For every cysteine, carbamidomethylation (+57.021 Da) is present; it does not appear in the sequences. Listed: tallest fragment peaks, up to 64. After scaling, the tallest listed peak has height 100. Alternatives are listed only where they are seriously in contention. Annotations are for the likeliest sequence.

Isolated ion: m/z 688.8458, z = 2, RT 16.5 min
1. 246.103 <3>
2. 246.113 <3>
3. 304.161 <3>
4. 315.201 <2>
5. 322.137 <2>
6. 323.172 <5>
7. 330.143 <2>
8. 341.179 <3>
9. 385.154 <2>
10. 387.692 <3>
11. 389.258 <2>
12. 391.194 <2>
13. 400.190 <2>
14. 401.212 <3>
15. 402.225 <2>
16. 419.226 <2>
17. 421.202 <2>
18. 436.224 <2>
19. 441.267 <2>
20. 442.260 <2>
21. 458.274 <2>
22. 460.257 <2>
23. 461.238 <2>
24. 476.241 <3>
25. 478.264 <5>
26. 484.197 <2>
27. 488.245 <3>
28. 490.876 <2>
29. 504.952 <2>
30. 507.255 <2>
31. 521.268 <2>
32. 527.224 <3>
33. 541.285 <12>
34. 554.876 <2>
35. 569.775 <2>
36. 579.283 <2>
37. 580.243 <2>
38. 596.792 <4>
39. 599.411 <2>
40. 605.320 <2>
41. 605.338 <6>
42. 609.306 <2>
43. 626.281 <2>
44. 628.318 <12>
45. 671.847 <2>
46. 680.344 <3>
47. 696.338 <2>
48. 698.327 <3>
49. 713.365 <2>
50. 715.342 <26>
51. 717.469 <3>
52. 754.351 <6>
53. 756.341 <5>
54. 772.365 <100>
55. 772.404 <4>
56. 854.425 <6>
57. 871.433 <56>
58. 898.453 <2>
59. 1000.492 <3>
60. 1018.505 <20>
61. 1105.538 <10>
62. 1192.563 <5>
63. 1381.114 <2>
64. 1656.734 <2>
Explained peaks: y5+ = 541.285; y6+ +S = 628.318; y7+ +S = 715.342; y8+ +G = 772.365; y9+ +V = 871.433; y9++ = 436.224; y10+ +F = 1018.505; y11+ +S = 1105.538; y12+ +S = 1192.563; y12++ = 596.792; b6+ = 605.338; y7-NH3+ = 698.327; y8-H2O+ = 754.351; y9-NH3+ = 854.425; y10-H2O+ = 1000.492; b4-H2O+ = 341.179; b5-H2O+ = 488.245; p-NH3++ = 680.344
Peptide: LASSFVGSSGTHAR, 99%
Molecular formula: C58H93N19O20 | Monoisotopic mass: 1375.6844 Da | Mass error: -5.4 ppm | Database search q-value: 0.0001 | Source protein: Mucin-19-like isoform X1 (LOC113054251, A0A6P6KT25) | Location: 1108-1121 | Residues whose order the peaks leave open: L1-A2, G10-R14

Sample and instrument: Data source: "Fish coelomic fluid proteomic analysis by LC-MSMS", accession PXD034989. Protein cleavage by trypsin. Acquisition instrument: timsTOF Pro.